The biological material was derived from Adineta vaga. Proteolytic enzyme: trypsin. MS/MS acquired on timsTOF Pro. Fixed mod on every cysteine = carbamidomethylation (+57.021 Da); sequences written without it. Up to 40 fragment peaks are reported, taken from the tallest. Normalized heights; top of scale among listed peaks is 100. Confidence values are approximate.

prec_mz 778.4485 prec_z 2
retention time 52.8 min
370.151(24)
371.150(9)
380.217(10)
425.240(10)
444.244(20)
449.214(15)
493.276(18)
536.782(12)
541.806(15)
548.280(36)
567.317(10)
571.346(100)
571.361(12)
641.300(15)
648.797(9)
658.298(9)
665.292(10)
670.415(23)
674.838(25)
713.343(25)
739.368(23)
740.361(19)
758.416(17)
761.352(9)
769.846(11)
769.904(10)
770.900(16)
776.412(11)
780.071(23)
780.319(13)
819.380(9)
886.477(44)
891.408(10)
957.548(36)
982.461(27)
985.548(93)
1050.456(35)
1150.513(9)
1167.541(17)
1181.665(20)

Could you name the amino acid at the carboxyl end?
The residue is lysine (K).

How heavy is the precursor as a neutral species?
Multiplying (m/z − 1.00728) by 2 gives a neutral mass of 1554.882 Da.

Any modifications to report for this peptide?
The answer is no.

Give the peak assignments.
y5 = 571.346, y6 = 670.415, b3 = 449.214, b4 = 548.280, b6 = 758.416, b7 = 886.477, b8 = 985.548, b8++ = 493.276, b9++ = 541.806, b10 = 1181.665, a8 = 957.548, PVVE internal = 425.240

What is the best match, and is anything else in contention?
RYEVPLQVPVVEK (prob. 99%)

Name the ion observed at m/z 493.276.
Ion b8++ is the peak at m/z 493.276: the first 8 residues (RYEVPLQV), charge 2+.

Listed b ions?
b3, b4, b6, b7, b8, b9 and b10.